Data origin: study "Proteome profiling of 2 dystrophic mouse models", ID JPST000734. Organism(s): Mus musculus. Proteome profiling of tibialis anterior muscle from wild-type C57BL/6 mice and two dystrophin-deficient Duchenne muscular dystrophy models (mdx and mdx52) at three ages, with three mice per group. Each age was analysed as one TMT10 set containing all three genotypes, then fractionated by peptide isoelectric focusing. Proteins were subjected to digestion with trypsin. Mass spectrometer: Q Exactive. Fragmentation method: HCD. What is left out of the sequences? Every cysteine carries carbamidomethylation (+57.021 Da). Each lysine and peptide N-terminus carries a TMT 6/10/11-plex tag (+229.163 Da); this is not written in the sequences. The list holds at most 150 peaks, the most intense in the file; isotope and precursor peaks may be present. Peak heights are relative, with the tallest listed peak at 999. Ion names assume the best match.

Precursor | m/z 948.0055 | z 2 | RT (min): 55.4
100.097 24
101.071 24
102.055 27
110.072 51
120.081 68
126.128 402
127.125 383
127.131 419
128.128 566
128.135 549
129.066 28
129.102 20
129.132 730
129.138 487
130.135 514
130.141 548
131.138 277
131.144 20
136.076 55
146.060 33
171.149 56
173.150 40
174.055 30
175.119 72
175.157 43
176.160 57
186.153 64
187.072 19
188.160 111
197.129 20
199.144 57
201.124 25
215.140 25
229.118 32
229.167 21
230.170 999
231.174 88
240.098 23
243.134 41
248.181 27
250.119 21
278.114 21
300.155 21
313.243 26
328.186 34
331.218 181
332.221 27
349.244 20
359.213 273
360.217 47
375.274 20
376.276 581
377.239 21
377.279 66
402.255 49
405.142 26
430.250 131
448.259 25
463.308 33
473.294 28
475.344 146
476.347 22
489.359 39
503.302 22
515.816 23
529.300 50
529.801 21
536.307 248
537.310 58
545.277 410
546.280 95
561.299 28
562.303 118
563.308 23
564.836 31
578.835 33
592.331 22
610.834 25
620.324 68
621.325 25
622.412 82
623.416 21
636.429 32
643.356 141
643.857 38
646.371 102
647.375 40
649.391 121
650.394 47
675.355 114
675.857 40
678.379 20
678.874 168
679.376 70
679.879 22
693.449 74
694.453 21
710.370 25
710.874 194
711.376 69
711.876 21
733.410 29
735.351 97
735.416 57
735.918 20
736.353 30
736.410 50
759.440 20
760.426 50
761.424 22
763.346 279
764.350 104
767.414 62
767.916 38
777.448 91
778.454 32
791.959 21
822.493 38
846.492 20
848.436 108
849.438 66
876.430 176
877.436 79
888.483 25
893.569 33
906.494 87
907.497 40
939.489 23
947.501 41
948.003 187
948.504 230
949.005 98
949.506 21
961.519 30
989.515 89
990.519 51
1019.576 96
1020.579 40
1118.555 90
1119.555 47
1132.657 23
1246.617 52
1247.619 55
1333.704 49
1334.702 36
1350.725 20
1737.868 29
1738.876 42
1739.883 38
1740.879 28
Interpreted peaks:
376.276  y1+
536.307  y2+
649.391  y3+
777.448  y4+
906.494  y5+
1019.576  y6+
1132.657  y7+
1350.725  y8+
359.213  b1+
430.250  b2+
545.277  b3+
763.346  b4+
876.430  b5+
989.515  b6+
1118.555  b7+
1246.617  b8+
759.440  y4-H2O+
760.426  y4-NH3+
888.483  y5-H2O+
1333.704  y8-NH3+
331.218  a1+
402.255  a2+
735.351  a4+
848.436  a5+
961.519  a6+
939.489  parent-NH3++
948.003  parent++
187.072  internal AD
215.140  internal LE-CO
243.134  internal LE
405.142  internal ADW(+31.99)
101.071  imm Q
102.055  imm E
230.170  cleaved tag
126.128  reporter
127.125  reporter
127.131  reporter
128.128  reporter
128.135  reporter
129.132  reporter
129.138  reporter
130.135  reporter
130.141  reporter
131.138  reporter
131.144  reporter
231.174  cleaved tag isotope
332.221  a1+ isotope
360.217  b1+ isotope
377.279  y1+ isotope
537.310  y2+ isotope
546.280  b3+ isotope
650.394  y3+ isotope
736.353  a4+ isotope
761.424  y4-NH3+ isotope
764.350  b4+ isotope
778.454  y4+ isotope
849.438  a5+ isotope
877.436  b5+ isotope
907.497  y5+ isotope
948.504  parent++ isotope
949.005  parent++ 2nd isotope
949.506  parent++ 3rd isotope
990.519  b6+ isotope
1020.579  y6+ isotope
1119.555  b7+ isotope
1247.619  b8+ isotope
1334.702  y8-NH3+ isotope
Sequences that fit:
#1 EADW(+31.99)ILEQLCK [good]
Formula: C78[13C]8H137N17[15N]2O26S
Theoretical neutral mass: 1893.9912 Da
Intensity explained: 75%
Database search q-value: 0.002
Source protein: Alpha-ketoglutarate-dependent dioxygenase alkB homolog 3 (Alkbh3, Q8K1E6)
Species: Mus musculus
Neutral mass: 1893.996 Da
Order not shown by the fragments: none